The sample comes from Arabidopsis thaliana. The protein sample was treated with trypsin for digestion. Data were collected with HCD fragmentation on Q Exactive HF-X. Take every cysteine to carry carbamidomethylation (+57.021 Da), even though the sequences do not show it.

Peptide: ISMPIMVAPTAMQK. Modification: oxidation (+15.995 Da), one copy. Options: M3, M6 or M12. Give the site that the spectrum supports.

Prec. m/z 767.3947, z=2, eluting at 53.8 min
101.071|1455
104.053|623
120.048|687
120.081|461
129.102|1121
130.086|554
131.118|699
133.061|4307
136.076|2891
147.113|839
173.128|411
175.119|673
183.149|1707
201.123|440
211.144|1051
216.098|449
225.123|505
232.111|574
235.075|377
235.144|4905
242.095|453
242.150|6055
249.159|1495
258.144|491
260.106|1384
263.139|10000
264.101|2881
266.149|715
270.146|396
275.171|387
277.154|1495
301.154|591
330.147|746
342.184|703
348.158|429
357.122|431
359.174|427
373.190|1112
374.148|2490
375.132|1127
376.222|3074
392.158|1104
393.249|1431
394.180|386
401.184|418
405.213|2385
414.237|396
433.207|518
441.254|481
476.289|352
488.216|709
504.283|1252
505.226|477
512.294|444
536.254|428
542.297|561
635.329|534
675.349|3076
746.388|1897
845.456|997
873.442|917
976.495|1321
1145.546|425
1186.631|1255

What is seen for b3+ at 348.158, y9+ at 976.495 and y11+ at 1186.631 fits M3 and does not fit M6. The assignment to M3 agrees with y6+ at 675.349, y7+ at 746.388 and y9+ at 976.495, while the assignment to M12 does not. The residue carrying it is M3: ISM[Oxidation]PIMVAPTAMQK.

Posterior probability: 0.99
Explained peaks: 147.113 [y1+ +K]; 275.171 [y2+ +Q]; 675.349 [y6+]; 746.388 [y7+ +A]; 845.456 [y8+ +V]; 976.495 [y9+ +M]; 1186.631 [y11+ +PI]; 201.123 [b2+ +IS]; 348.158 [b3+ +M[Oxidation]]; 129.102 [y1-H2O+]; 130.086 [y1-NH3+]; 258.144 [y2-NH3+]; 330.147 [b3-H2O+]; 173.128 [a2+]; 101.071 [immonium Q]; 104.053 [immonium M]